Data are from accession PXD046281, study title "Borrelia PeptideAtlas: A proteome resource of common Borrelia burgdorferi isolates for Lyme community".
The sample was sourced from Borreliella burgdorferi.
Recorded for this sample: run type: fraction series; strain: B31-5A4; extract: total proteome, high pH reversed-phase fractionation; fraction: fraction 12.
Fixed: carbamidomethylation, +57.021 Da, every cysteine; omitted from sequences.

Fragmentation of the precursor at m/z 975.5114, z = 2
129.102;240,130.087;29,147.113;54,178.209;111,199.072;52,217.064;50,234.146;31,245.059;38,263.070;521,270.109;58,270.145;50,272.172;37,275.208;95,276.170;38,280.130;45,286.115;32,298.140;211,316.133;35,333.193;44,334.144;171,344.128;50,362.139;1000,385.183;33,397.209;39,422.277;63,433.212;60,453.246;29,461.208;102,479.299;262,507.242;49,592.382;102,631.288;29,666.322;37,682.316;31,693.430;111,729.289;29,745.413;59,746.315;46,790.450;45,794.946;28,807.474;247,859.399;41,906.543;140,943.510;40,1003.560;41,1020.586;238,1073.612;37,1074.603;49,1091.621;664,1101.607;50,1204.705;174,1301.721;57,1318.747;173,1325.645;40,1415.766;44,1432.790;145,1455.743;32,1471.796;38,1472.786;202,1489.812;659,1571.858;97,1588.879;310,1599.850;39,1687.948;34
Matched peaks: 362.139 is b(3); 1091.621 is y(10); 1489.812 is y(14); 263.070 is b(2); 1588.879 is y(15); 479.299 is y(4); 807.474 is y(7); 129.102 is y(1)-H2O; 1020.586 is y(9); 298.140 is b(3)-CH4SO; 1472.786 is y(14)-NH3; 1204.705 is y(11); 1318.747 is y(12); 334.144 is a(3); 1432.790 is y(13); 906.543 is y(8); 693.430 is y(6); 461.208 is b(4); 592.382 is y(5); 1571.858 is y(15)-NH3; 275.208 is y(2); 422.277 is y(3); 433.212 is a(4); 745.413 is y(14)(2+); 1301.721 is y(12)-NH3; 147.113 is y(1); 199.072 is b(2)-CH4SO; 344.128 is b(3)-H2O; 1074.603 is y(10)-NH3; 746.315 is b(7); 790.450 is y(7)-NH3; 333.193 is GFK internal; 1415.766 is y(13)-NH3; 1003.560 is y(9)-NH3; 859.399 is b(8); 943.510 is parent-CH4SO(2+); 397.209 is b(4)-CH4SO; 1471.796 is y(14)-H2O; 245.059 is b(2)-H2O; 276.170 is FK internal; 1073.612 is y(10)-H2O; 1687.948 is y(16); 385.183 is VGNN internal; 286.115 is GNN internal; 682.316 is b(7)-CH4SO; 130.087 is y(1)-NH3; 729.289 is b(7)-NH3; 794.946 is y(15)(2+)
Peptide call: M[Oxidation]DVVGNNIANVNTIGFKK
Estimated probability: 99%
Molecular formula: C84H140N24O27S
Mass error: +2.2 ppm
Bond coverage: 16 of 17
Observed mass: 1949.008 Da
Stretches of unproven order: M1-D2